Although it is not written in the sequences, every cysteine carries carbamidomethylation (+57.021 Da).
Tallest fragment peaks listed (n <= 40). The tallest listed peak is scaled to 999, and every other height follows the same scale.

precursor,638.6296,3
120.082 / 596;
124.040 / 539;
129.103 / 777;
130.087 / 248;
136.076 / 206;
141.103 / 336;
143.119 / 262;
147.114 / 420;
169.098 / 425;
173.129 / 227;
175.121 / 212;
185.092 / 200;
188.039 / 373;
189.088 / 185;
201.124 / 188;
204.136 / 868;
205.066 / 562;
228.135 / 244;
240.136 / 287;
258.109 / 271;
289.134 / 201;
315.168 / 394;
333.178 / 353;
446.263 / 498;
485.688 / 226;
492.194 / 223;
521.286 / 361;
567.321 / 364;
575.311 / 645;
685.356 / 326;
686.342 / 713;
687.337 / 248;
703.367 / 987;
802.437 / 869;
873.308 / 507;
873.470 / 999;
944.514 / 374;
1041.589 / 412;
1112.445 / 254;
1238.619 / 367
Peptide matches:
1. GM[Oxidation]FGM[Oxidation]TTDPAAVQELEGK | firm, 99%
Mods: oxidation on M2 and oxidation on M5
Error: +6.4 ppm
Explained intensity: 75%
Backbone bonds with an ion: 11 of 17
Measured neutral mass: 1912.867 Da
Stretches of unproven order: G1-M2, F3-D8
Peak labels: 873.470 y8, 703.367 y6, 802.437 y7, 204.136 y2, 129.103 y1-H2O, 686.342 y6-NH3, 575.311 y5, 120.082 imm(F), 205.066 b2, 873.308 b8, 446.263 y4, 169.098 int. PA, 147.114 y1, 315.168 y3-H2O, 944.514 y9, 521.286 y10++, 333.178 y3, 141.103 int. PA-CO, 685.356 y6-H2O, 240.136 int. PAA, 258.109 int. QE, 1112.445 b11, 130.087 y1-NH3, 228.135 int. VQ, 492.194 b5-CH4SO

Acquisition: The sample derives from Arabidopsis thaliana. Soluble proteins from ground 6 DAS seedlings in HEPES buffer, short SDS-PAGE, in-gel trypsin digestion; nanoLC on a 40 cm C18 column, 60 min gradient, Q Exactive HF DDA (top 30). Experimental condition: strain: Col-0; genotype: wild type; material: seedlings (cotyledons); treatment: lincomycin; time: 6 days after sowing; extract: soluble protein fraction. The protease here was trypsin.